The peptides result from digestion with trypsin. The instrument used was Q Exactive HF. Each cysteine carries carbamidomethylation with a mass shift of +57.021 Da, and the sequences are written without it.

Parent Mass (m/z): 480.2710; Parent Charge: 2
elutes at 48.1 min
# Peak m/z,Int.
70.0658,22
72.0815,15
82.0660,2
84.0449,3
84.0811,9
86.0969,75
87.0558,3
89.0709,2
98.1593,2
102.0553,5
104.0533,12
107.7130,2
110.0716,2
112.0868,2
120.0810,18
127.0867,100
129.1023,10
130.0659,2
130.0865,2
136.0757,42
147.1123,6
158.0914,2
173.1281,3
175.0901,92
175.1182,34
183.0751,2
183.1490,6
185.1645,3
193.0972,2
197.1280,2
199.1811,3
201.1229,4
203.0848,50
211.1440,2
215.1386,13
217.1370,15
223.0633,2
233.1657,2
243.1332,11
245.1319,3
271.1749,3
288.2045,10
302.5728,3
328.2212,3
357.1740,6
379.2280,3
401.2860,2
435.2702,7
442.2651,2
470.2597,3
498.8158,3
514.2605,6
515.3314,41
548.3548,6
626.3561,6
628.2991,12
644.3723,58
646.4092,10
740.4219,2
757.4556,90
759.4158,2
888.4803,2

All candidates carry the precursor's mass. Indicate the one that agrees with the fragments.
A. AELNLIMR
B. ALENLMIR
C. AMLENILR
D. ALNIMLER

Answer: C
A count of matched b and y ions gives 2 for A, 3 for B, 9 for C and 2 for D.

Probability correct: 99%
Ions assigned:
ion	m/z
imm E-H2O	84.0449
imm L/I	86.0969
imm N	87.0558
imm E	102.0553
imm M	104.0533
imm R-NH3	112.0868
y1-NH3	158.0914
a2	175.0901
y1	175.1182
b2	203.0848
internal LE-CO	215.1386
internal ML-CO	217.1370
internal LE	243.1332
internal ML	245.1319
y2-NH3	271.1749
y2	288.2045
internal LEN	357.1740
y6²⁺	379.2280
y3	401.2860
internal LENI	470.2597
y4	515.3314
y5-H2O	626.3561
y5	644.3723
y6-NH3	740.4219
y6	757.4556
y7	888.4803